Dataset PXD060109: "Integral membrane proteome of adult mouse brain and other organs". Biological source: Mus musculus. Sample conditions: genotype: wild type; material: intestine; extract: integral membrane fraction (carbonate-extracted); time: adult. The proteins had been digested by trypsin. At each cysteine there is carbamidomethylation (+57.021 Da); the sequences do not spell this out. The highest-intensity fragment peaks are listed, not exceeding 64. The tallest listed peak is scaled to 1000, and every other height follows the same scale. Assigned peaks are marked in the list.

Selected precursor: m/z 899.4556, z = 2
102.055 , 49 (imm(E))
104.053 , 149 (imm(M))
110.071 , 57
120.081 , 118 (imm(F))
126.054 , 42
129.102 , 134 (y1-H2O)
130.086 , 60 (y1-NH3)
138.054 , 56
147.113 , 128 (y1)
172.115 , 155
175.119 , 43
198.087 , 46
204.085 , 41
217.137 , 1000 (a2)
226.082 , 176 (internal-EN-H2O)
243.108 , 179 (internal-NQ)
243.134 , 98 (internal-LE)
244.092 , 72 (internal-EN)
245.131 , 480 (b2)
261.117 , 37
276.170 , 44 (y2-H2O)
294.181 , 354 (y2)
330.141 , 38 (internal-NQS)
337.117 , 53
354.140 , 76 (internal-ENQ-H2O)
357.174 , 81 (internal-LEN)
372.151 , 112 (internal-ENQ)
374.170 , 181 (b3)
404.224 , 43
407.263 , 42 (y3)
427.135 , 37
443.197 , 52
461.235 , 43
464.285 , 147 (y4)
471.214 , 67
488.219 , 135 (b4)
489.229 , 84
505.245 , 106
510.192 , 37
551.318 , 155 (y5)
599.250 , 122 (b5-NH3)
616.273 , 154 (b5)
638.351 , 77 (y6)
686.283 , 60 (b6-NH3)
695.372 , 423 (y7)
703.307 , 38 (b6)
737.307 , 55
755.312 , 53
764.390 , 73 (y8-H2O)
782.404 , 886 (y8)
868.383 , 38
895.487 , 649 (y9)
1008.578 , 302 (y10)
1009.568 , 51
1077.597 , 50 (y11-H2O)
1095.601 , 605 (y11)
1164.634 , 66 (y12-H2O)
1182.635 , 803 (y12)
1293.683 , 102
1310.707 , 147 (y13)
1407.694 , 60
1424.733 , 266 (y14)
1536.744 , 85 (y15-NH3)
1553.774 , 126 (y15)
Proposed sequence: MLENQSSLLSGSSGIFK
Probability: 0.99
Modifications: none
Cleavages seen: 15 of 16
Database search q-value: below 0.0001
Protein: Monocarboxylate transporter 10 (Slc16a10, Q3U9N9)
Protein positions: 489-505
Taxon: Mus musculus
Stretches of unproven order: M1-L2